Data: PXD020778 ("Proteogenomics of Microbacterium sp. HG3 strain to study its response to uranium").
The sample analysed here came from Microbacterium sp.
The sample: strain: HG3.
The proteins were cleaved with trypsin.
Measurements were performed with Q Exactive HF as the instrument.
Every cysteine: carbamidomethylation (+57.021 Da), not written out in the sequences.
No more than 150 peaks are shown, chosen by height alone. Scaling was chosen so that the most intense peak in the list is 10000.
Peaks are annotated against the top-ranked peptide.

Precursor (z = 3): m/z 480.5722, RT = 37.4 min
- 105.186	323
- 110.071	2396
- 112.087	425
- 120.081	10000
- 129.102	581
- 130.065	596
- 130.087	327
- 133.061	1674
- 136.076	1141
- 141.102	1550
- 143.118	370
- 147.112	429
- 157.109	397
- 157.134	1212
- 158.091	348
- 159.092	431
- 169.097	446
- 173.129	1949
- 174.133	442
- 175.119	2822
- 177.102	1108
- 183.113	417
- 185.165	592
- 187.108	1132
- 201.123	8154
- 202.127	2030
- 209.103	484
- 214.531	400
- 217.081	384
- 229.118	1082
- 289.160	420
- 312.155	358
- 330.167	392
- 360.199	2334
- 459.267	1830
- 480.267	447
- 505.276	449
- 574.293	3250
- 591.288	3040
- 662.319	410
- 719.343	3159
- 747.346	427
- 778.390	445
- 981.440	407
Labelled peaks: immonium R-NH3 112.087 | immonium F 120.081 | y1-H2O 157.109 | y1-NH3 158.091 | y1 175.119 | int TD 217.081 | y2 289.160 | y3 360.199 | y4 459.267 | y5 574.293 | b5 591.288 | b6 662.319 | b7 719.343 | y7 778.390 | b9 981.440
ID: RFATDAGFDVANR [0.99]
Modified residues: none
Formula: C62H94N20O20
Intensity explained: 49%
Bond coverage: 8 of 12
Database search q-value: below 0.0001
Precursor neutral mass: 1438.695 Da